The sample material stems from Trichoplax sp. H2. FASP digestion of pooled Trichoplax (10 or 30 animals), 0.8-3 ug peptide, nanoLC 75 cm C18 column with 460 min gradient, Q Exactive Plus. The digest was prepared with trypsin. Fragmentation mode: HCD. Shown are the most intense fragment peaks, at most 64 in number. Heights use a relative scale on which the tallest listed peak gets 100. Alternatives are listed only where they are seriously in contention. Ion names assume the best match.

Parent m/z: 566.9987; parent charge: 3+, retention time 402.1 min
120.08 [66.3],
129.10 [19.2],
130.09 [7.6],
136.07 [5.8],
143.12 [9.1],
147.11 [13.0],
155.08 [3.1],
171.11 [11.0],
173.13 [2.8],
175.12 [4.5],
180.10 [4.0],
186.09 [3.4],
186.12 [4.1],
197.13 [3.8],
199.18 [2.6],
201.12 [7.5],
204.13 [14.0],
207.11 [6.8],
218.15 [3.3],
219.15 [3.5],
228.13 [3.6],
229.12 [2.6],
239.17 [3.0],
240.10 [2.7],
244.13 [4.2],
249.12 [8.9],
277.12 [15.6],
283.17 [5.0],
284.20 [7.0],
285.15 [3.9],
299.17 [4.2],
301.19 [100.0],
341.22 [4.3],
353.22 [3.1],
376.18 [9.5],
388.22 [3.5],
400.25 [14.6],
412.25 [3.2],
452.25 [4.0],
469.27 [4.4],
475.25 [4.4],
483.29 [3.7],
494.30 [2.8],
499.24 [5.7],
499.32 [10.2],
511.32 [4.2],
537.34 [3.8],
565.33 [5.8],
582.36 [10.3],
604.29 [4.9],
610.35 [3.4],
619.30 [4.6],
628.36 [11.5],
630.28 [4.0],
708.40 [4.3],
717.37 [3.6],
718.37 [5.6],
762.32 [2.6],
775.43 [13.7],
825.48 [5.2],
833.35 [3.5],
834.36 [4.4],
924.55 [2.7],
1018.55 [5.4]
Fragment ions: 147.11: y1, 204.13: y2, 301.19: y3, 400.25: y4, 499.32: y5, 628.36: y6, 775.43: y7, 388.22: y7^2+, 1018.55: y10, 708.40: y14^2+, 171.11: b2, 284.20: b3, 511.32: b5, 582.36: b6, 825.48: b9, 924.55: b10, 129.10: y1-H2O, 130.09: y1-NH3, 186.12: y2-H2O, 283.17: y3-H2O, 610.35: y6-H2O, 494.30: b5-NH3, 565.33: b6-NH3, 143.12: a2, 155.08: int(PG), 186.09: int(NA), 197.13: int(VP), 201.12: int(EV-CO), 228.13: int(LN), 229.12: int(EV), 244.13: int(VSG), 249.12: int(FE-CO), 277.12: int(FE), 285.15: int(NAV), 299.17: int(LNA), 341.22: int(LLN), 353.22: int(VVPG), 376.18: int(VFE), 412.25: int(ALLN), 475.25: int(VFEV), 120.08: F immonium
Rank 1: VALLNAVSGVFEVVPGK (prob. 99%)
Modified residues: none
Theoretical neutral mass: 1697.9716 Da
Error: +1.6 ppm
Share of listed intensity explained: 82%
Cleavages seen: 13 of 16
Source protein: Metallo-beta-lactamase domain-containing protein (TRIADDRAFT_37642, B3RTI2)
Residues: 85-101
Precursor neutral mass: 1697.974 Da
Order not fixed by the main ion series: V1-A2, L4-N5, S8-G9